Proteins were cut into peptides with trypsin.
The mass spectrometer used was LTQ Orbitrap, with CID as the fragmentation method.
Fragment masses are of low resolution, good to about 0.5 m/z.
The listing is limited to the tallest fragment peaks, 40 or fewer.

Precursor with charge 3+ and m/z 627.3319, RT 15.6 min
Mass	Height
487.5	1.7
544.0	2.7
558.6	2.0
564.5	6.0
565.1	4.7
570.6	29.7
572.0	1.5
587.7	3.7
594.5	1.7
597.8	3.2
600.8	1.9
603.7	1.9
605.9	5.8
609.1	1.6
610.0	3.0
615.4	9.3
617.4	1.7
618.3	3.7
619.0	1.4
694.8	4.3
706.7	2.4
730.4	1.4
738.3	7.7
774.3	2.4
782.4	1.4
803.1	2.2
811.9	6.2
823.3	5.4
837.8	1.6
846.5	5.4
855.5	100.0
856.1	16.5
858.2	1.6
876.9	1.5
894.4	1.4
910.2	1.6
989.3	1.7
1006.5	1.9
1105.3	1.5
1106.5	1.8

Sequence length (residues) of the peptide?
The peptide has 17 residues.

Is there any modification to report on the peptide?
Yes, it carries oxidation on M4.

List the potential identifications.
- AVSM(ox)STLSNKDVENIKK	very strong

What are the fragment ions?
* 570.6 = y15^3
* 587.7 = y10^2
* 694.8 = y12^2
* 811.9 = y14^2
* 846.5 = y15-H2O^2
* 855.5 = y15^2

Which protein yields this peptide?
Ribosome biogenesis GTPase A (C8U37_10814, A0A2T5IKU9), residues 84 to 100.